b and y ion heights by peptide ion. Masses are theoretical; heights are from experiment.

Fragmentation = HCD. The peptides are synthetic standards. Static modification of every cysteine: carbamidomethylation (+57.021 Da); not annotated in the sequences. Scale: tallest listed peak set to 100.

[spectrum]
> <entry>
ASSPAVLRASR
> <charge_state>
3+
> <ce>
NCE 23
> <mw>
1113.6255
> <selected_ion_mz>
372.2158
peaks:
{478.785, 100} = y9(2+)
{435.269, 82} = y8(2+)
{522.301, 59} = y10(2+)
{386.743, 13} = y7(2+)
{159.076, 10} = b2
{351.224, 5} = y6(2+)

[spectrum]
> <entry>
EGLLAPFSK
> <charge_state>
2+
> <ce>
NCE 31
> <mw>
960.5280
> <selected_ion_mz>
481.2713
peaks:
{478.266, 100} = y4
{549.303, 80} = y5
{662.387, 44} = y6
{234.145, 20} = y2
{187.071, 17} = b2
{300.155, 11} = b3
{381.213, 8} = y3
{775.471, 6} = y7
{832.493, 4} = y8
{147.113, 3} = y1
{239.637, 3} = y4(2+)
{331.697, 1} = y6(2+)

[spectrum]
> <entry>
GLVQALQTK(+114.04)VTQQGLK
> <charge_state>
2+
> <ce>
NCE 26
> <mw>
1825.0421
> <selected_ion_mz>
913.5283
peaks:
{1116.637, 100} = y9
{1244.696, 96} = y10
{1357.780, 67} = y11
{674.383, 64} = y6
{778.941, 57} = y13(2+)
{828.476, 53} = y14(2+)
{469.277, 49} = b5
{1015.589, 48} = y8
{582.361, 45} = b6
{773.452, 45} = y7
{1428.817, 42} = y12
{1152.674, 29} = b10
{317.218, 27} = y3
{710.420, 24} = b7
{714.912, 24} = y12(2+)
{445.277, 21} = y4
{573.336, 20} = y5
{270.181, 18} = b3
{811.467, 17} = b8
{1053.605, 17} = b9
{147.113, 16} = y1
{398.240, 16} = b4
{679.394, 15} = y11(2+)
{1556.875, 13} = y13
{885.018, 12} = y15(2+)
{1253.721, 12} = b11
{1509.838, 12} = b13
{840.476, 11} = b15(2+)
{1381.780, 9} = b12
{171.113, 8} = b2
{622.852, 6} = y10(2+)
{1566.860, 6} = b14
{755.423, 5} = b13(2+)
{783.934, 5} = b14(2+)

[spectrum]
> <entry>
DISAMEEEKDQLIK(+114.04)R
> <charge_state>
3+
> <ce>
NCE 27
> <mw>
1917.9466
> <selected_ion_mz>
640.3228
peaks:
{845.925, 100} = y13(2+)
{766.891, 24} = y11(2+)
{802.409, 19} = y12(2+)
{701.370, 14} = y10(2+)
{229.118, 13} = b2
{316.150, 5} = b3
{636.849, 5} = y9(2+)
{771.484, 5} = y5
{530.341, 4} = y3
{572.328, 4} = y8(2+)
{886.510, 4} = y6
{417.257, 3} = y2
{643.425, 3} = y4
{1143.648, 3} = y8
{175.119, 2} = y1
{387.187, 2} = b4
{1014.605, 2} = y7

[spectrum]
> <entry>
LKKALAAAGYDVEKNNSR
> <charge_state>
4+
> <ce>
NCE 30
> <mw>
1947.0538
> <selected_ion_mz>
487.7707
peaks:
{591.281, 100} = y10(2+)
{626.799, 82} = y11(2+)
{662.318, 41} = y12(2+)
{747.374, 34} = y6
{481.239, 31} = y8(2+)
{490.237, 22} = y4
{562.770, 19} = y9(2+)
{618.332, 18} = y5
{423.725, 17} = y7(2+)
{697.837, 15} = y13(2+)
{612.331, 14} = y17(3+)
{313.223, 12} = b6(2+)
{625.440, 12} = b6
{348.742, 10} = b7(2+)
{569.632, 10} = y16(3+)
{696.477, 9} = b7
{309.670, 8} = y5(2+)
{384.261, 8} = b8(2+)
{441.318, 8} = b4
{554.402, 7} = b5
{846.443, 7} = y7
{374.191, 6} = y6(2+)
{551.816, 6} = b11(2+)
{961.470, 6} = y8
{376.194, 5} = y3
{242.186, 4} = b2
{277.705, 4} = b5(2+)
{418.202, 4} = y11(3+)
{789.897, 4} = y15(2+)
{262.151, 3} = y2
{175.119, 2} = y1
{441.881, 2} = y12(3+)
{754.379, 2} = y14(2+)
{767.514, 2} = b8
{843.962, 2} = b16(2+)
{375.516, 1} = y9(3+)

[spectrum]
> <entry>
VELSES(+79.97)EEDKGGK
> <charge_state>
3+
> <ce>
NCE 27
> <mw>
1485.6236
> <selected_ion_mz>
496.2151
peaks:
{229.118, 100} = b2
{629.764, 74} = y11(2+)
{573.222, 32} = y10(2+)
{389.251, 14} = y4
{694.285, 13} = y12(2+)
{261.156, 12} = y3
{147.113, 10} = y1
{633.320, 10} = y6
{762.363, 7} = y7
{929.361, 6} = y8
{204.134, 5} = y2
{342.202, 4} = b3
{504.278, 4} = y5
{529.706, 3} = y9(2+)
{1145.436, 3} = y10

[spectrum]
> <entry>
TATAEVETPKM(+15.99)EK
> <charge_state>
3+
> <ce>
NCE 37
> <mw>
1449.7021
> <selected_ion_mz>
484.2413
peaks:
{173.092, 100} = b2
{648.339, 48} = y5
{749.386, 20} = y6
{878.429, 19} = y7
{423.191, 16} = y3
{489.252, 11} = y8(2+)
{553.774, 11} = y9(2+)
{977.497, 11} = y8
{324.673, 8} = y5(2+)
{589.292, 8} = y10(2+)
{147.113, 7} = y1
{375.197, 7} = y6(2+)
{274.140, 6} = b3
{551.286, 6} = y4
{1106.540, 6} = y9
{639.816, 4} = y11(2+)
{276.155, 2} = y2
{439.718, 2} = y7(2+)
{345.177, 1} = b4

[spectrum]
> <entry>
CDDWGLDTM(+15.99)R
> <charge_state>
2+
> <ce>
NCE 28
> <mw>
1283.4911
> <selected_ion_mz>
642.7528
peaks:
{708.334, 100} = y6
{391.092, 92} = b3
{276.065, 44} = b2
{538.229, 36} = y4
{894.414, 32} = y7
{1009.441, 29} = y8
{423.202, 21} = y3
{651.313, 21} = y5
{175.119, 18} = y1
{577.171, 7} = b4
{1124.468, 6} = y9
{322.154, 5} = y2
{747.277, 2} = b6

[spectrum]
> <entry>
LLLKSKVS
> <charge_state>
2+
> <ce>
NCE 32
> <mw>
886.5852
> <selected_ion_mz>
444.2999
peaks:
{661.424, 100} = y6
{227.175, 76} = b2
{548.340, 70} = y5
{420.245, 50} = y4
{387.758, 43} = y7(2+)
{331.216, 35} = y6(2+)
{106.050, 23} = y1
{205.118, 17} = y2
{774.508, 17} = y7
{333.213, 15} = y3
{391.779, 11} = b7(2+)
{683.481, 9} = b6
{274.674, 7} = y5(2+)
{555.386, 7} = b5
{340.259, 5} = b3
{468.354, 4} = b4